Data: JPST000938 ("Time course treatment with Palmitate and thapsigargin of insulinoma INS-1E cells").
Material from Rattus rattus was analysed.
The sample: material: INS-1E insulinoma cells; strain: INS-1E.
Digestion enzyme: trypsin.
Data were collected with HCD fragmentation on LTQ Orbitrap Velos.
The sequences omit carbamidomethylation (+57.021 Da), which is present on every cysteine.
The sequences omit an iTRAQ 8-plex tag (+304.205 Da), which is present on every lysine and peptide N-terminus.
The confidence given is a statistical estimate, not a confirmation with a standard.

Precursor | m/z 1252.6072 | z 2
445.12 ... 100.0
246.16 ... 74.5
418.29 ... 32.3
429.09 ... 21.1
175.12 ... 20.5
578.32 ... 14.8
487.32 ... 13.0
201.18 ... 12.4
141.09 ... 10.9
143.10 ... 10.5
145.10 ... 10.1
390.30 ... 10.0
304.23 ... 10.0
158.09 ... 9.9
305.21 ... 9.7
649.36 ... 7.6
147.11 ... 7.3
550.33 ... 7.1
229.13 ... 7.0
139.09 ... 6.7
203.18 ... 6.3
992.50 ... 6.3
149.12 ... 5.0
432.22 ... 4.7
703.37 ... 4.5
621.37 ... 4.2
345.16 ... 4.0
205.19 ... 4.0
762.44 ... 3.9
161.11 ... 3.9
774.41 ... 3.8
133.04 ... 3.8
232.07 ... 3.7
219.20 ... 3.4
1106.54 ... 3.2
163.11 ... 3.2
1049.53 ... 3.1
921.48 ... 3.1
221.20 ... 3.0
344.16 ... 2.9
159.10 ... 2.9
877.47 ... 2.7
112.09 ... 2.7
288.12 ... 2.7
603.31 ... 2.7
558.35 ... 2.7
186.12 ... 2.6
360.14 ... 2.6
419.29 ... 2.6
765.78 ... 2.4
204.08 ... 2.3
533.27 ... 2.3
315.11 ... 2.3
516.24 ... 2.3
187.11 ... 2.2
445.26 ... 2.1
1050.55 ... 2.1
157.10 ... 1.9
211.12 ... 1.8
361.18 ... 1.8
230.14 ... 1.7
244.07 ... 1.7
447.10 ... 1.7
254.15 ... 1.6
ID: ICALDDNVCM(+15.99)AFAGLTADAR [90%]
Molecular formula: C97[13C]7H170N29[15N]O35S3
Error: +7.4 ppm
Intensity explained: 49%
Peak annotations:
246.16 y2
418.29 b1
175.12 y1
578.32 b2
390.30 a1
158.09 y1-NH3
305.21 tag ion
649.36 b3
550.33 a2
229.13 y2-NH3
992.50 b6
432.22 y4
703.37 y7
621.37 a3
345.16 internal CAL
762.44 b4
774.41 y8
133.04 C(cam) immonium
232.07 internal CA
1106.54 b7
921.48 y9
344.16 y3-NH3
877.47 b5
112.09 R-NH3 immonium
288.12 internal TAD
419.29 b1 13C
204.08 internal CA-CO
533.27 y5
516.24 y5-NH3
361.18 y3